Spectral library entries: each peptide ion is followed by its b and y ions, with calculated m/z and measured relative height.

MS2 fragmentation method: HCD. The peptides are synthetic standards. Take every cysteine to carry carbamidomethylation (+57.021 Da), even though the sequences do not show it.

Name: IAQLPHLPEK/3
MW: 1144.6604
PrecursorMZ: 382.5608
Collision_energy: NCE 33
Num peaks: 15
147.113 34 y1
185.128 20 b2
187.108 2 y3++
276.155 8 y2
312.179 14 y5++
313.187 20 b3
360.706 37 y6++
373.208 97 y3
417.248 11 y7++
486.292 42 y4
516.795 14 y9++
623.351 22 y5
660.383 10 b6
720.404 100 y6
833.488 23 y7

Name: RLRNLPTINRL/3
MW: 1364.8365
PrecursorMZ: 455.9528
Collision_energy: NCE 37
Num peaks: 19
132.102 15 y1
213.650 34 b3++
270.192 6 b2
270.672 44 b4++
288.203 5 y2
327.214 13 b5++
357.219 20 y6++
402.246 26 y3
426.264 40 b7++
482.806 18 b8++
515.330 27 y4
539.828 32 b9++
540.336 30 b4
548.833 34 y9++
605.375 8 y10++
616.378 54 y5
713.430 100 y6
826.515 11 y7
940.557 6 y8

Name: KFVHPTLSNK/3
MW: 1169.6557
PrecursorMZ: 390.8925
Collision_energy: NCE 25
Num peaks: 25
147.113 9 y1
256.653 6 b4++
261.156 4 y2
276.171 1 b2
281.663 1 y5++
305.179 1 b5++
330.190 100 y6++
348.188 10 y3
355.703 3 b6++
375.239 3 b3
398.719 24 y7++
412.245 2 b7++
448.253 7 y8++
455.761 3 b8++
461.272 20 y4
512.298 35 b4
512.782 9 b9++
521.788 40 y9++
562.320 23 y5
609.351 1 b5
659.372 32 y6
710.398 1 b6
796.431 3 y7
823.482 1 b7
910.515 1 b8

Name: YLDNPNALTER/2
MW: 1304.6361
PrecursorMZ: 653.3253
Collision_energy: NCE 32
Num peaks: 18
175.119 8 y1
277.155 25 b2
304.162 5 y2
392.182 17 b3
400.717 21 y7++
405.209 18 y3
457.738 2 y8++
506.225 5 b4
518.293 14 y4
571.794 1 y10++
589.330 14 y5
603.277 1 b5
703.373 13 y6
788.357 1 b7
800.426 100 y7
914.469 33 y8
1029.496 79 y9
1142.580 6 y10

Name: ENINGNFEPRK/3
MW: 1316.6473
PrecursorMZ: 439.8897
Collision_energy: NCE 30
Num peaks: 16
147.113 12 y1
200.637 7 y3++
244.093 16 b2
303.214 2 y2
338.692 11 y5++
395.714 14 y6++
400.267 100 y3
424.225 53 y7++
481.246 62 y8++
529.309 34 y4
537.788 12 y9++
642.284 2 b6
676.378 33 y5
790.421 12 y6
847.442 21 y7
961.485 15 y8

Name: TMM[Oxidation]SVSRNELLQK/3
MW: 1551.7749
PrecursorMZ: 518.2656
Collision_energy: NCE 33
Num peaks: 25
147.113 27 y1
233.095 21 b2
275.171 17 y2
380.131 3 b3
388.255 10 y3
450.767 2 y7++
462.207 1 b8++
467.163 1 b4
494.283 12 y8++
501.340 6 y4
526.729 3 b9++
543.817 11 y9++
583.271 1 b10++
587.333 62 y10++
630.382 1 y5
639.813 1 b11++
660.851 100 y11++
726.371 17 y12++
744.425 2 y6
923.407 1 b8
987.558 2 y8
1052.450 1 b9
1086.627 1 y9
1165.534 1 b10
1173.659 2 y10

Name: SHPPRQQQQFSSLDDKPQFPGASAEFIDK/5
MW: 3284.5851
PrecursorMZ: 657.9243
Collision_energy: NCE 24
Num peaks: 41
147.113 17 y1
225.098 89 b2
262.140 24 y2
322.151 3 b3
326.171 4 y5++
361.690 6 y6++
375.224 17 y3
405.206 25 y7++
441.218 9 b11+++
480.244 8 b8++
517.761 99 y10++
522.292 42 y4
544.273 36 b9++
546.266 6 b14+++
591.295 7 y11++
617.807 31 b10++
627.306 11 b16+++
651.335 74 y5
655.325 12 y12++
661.323 24 b11++
702.344 31 b18+++
703.363 8 b6
704.839 40 b12++
722.372 46 y6
751.366 100 b19+++
761.381 18 b13++
767.899 5 y14++
802.724 67 b21+++
809.404 59 y7
818.895 9 b14++
825.412 11 y15++
826.403 45 b22+++
855.414 20 b23+++
876.408 14 b15++
880.441 18 y8
882.926 26 y16++
937.463 37 y9
939.468 10 y17++
940.456 9 b16++
982.984 11 y18++
1034.515 23 y10

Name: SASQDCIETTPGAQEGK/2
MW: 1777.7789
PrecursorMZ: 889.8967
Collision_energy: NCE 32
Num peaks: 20
147.113 2 y1
159.076 11 b2
204.134 8 y2
246.108 3 b3
333.177 6 y3
374.167 2 b4
461.235 7 y4
489.194 6 b5
532.273 5 y5
589.294 6 y6
649.225 2 b6
686.347 100 y7
762.309 2 b7
787.394 19 y8
888.442 18 y9
891.351 2 b8
1017.485 28 y10
1130.569 9 y11
1290.599 6 y12
1405.626 7 y13

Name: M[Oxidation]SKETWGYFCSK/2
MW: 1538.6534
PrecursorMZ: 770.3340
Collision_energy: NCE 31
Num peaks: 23
147.113 12 y1
234.145 34 y2
235.075 16 b2
363.170 10 b3
394.175 57 y3
474.208 11 y7++
492.212 20 b4
500.216 2 b8++
541.244 43 y4
593.260 11 b5
653.300 28 y10++
696.816 11 y11++
704.307 19 y5
761.329 100 y6
779.339 7 b6
836.361 7 b7
947.408 43 y7
999.424 13 b8
1048.456 55 y8
1146.492 6 b9
1177.498 50 y9
1305.593 13 y10
1392.625 6 y11

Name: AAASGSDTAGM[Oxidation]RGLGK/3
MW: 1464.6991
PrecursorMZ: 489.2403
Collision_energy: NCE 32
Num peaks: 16
143.081 82 b2
147.113 15 y1
204.134 20 y2
214.119 11 b3
453.745 20 y9++
511.258 16 y10++
554.774 15 y11++
583.285 58 y12++
626.801 100 y13++
631.793 8 b14++
662.320 90 y14++
697.838 18 y15++
734.398 19 y7
805.435 12 y8
906.483 8 y9
1021.510 7 y10

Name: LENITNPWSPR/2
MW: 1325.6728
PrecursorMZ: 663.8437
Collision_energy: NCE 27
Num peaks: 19
175.119 2 y1
243.134 31 b2
272.172 19 y2
357.177 47 b3
359.204 18 y3
470.261 13 b4
542.780 4 y9++
545.283 6 y4
571.309 8 b5
607.302 2 y10++
642.336 84 y5
685.352 7 b6
756.379 44 y6
857.426 100 y7
968.484 1 b8
970.510 18 y8
1055.516 2 b9
1084.553 43 y9
1213.596 2 y10